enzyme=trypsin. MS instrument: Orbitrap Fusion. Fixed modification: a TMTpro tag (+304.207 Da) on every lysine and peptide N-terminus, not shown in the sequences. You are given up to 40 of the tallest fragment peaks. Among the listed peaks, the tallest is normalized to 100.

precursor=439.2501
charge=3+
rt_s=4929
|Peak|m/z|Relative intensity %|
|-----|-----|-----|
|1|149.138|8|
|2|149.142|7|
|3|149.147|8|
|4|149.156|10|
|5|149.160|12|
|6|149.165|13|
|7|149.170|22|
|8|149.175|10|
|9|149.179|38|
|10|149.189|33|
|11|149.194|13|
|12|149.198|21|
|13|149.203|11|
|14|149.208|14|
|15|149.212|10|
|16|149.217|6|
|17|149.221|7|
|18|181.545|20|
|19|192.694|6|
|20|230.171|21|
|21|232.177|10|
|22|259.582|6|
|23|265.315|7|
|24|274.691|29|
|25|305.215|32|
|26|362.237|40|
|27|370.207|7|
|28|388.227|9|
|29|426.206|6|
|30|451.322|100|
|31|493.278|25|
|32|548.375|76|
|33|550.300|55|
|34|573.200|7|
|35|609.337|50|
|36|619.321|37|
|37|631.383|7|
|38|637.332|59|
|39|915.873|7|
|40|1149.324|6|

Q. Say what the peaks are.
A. {"y1": 451.322, "y2": 548.375, "y2++": 274.691, "b1": 362.237, "b2": 493.278, "b3": 550.300, "b4": 637.332, "b4-H2O": 619.321, "a4": 609.337, "intact tag": 305.215}

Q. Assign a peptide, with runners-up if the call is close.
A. GMGSMPK
Confidence in the match: high

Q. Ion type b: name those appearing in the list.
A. b1, b2, b3 and b4.